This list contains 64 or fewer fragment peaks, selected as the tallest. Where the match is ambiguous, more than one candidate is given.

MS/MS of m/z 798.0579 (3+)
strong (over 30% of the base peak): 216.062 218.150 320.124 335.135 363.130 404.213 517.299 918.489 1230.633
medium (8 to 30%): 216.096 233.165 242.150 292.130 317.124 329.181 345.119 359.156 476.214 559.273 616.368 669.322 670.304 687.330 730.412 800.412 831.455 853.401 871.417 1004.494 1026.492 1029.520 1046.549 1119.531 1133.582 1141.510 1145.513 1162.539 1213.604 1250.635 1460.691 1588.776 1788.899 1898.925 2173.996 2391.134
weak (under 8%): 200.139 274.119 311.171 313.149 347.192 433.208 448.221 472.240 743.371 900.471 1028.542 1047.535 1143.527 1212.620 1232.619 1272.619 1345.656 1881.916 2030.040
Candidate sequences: unidentified
Observed mass: 2391.152 Da

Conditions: The sample comes from Saccharomyces cerevisiae. Conditions of this sample: material: cell lysate; extract: GFP-Trap immunoprecipitate. For digestion, trypsin was used. Acquisition instrument: Q Exactive HF. These are deconvoluted peaks, so an ion of higher charge, the precursor included, can appear at its 1+ m/z.